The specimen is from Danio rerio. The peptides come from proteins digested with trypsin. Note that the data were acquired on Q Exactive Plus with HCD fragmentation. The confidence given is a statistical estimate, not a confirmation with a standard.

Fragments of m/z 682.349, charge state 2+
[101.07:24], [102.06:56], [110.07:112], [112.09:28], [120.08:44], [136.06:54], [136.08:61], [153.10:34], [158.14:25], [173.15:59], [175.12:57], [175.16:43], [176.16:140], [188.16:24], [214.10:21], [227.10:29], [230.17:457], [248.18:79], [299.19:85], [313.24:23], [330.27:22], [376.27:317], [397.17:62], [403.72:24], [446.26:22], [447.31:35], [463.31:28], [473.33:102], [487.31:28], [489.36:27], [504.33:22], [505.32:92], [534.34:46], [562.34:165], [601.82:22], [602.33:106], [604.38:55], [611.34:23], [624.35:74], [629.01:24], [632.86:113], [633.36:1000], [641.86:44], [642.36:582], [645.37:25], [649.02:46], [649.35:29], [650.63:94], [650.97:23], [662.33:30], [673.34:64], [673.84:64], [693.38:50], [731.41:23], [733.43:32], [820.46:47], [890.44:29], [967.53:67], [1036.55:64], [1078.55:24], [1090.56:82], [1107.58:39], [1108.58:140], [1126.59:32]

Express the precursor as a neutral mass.
1362.683 Da, calculated as (m/z − 1.00728) × 2.

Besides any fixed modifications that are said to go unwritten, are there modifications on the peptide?
Yes: a TMT 6/10/11-plex tag on the N-terminus, phosphorylation on S1 and a TMT 6/10/11-plex tag on K7.

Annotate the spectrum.
376.27 y1 +K(tmt), 505.32 y2 +E, 604.38 y3 +V, 733.43 y4 +E, 820.46 y5 +S, 967.53 y6 +F, 397.17 b1 +(tmt)-S(ph), 487.31 y2-H2O, 446.26 b2-H3PO4, 662.33 b4-H3PO4, 890.44 b6-H3PO4, 633.36 prec-H3PO4²⁺, 673.34 prec-H2O²⁺, 102.06 E immonium, 120.08 F immonium, 230.17 tag ion, 673.84 prec-H2O²⁺ iso1

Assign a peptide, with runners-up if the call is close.
(tmt)-S(ph)FSEVEK(tmt), 0.99

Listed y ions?
y1, y2, y3, y4, y5 and y6.

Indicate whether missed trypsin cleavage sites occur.
No, none.